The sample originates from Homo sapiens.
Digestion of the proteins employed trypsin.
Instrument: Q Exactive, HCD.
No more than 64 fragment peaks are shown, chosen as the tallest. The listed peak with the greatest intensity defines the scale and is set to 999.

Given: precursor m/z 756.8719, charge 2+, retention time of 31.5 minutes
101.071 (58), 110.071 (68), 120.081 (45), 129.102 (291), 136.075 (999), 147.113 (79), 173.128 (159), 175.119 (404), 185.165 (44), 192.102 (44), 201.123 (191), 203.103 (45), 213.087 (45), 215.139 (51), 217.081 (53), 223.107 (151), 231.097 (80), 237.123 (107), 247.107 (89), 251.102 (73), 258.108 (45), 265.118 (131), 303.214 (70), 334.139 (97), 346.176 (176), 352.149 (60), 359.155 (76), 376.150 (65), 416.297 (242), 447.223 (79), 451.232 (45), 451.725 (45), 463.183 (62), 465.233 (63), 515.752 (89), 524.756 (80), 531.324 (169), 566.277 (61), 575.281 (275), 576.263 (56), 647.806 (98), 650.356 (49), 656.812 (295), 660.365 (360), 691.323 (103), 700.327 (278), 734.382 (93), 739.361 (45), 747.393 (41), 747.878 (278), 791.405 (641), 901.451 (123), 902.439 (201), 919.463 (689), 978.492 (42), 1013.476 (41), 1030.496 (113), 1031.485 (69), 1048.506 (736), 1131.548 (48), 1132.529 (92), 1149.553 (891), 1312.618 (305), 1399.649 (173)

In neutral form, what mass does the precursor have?
The calculation (m/z − 1.00728) × 2 returns 1511.729 Da.

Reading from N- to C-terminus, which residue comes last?
Arginine, i.e. R.

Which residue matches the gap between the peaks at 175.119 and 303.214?
Peak-to-peak difference 128.095; matches lysine (K), residue mass 128.095.

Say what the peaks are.
imm. Q = 101.07, imm. Y = 136.08, a2 = 173.13, y1 = 175.12, b2 = 201.12, int(TQ[Deamidated]-CO) = 203.10, int(TQ[Deamidated]-H2O) = 213.09, int(SY-CO) = 223.11, int(TQ[Deamidated]) = 231.10, int(YT-CO) = 237.12, int(YT-H2O) = 247.11, int(SY) = 251.10, int(Q[Deamidated]Q) = 258.11, int(YT) = 265.12, y2 = 303.21, int(SYT-H2O) = 334.14, b3-H2O = 346.18, int(SYT) = 352.15, int(TQ[Deamidated]Q) = 359.16, y3 = 416.30, b4-H2O = 447.22, y7-H2O++ = 451.23, y7-NH3++ = 451.73, b4 = 465.23, y8-H2O++ = 515.75, y8++ = 524.76, y4 = 531.32, y9-H2O++ = 566.28, y9++ = 575.28, b5-H2O = 576.26, y10-H2O++ = 647.81, y10++ = 656.81, y5 = 660.37, y11-H2O++ = 691.32, y11++ = 700.33, y6 = 791.41, y7-H2O = 901.45, y7-NH3 = 902.44, y7 = 919.46, y8-H2O = 1030.50, y8-NH3 = 1031.49, y8 = 1048.51, y9-H2O = 1131.55, y9-NH3 = 1132.53, y9 = 1149.55, y10 = 1312.62, y11 = 1399.65

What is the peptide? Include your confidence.
LSYTQ[Deamidated]QMEDLKR - very high

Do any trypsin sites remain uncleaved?
Missed sites: 1, after K11.

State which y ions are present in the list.
y1, y2, y3, y4, y5, y6, y7, y8, y9, y10 and y11.

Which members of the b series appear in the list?
b2 and b4.

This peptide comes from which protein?
Myosin-6 (MYH6, P13533), residues 1308 to 1319.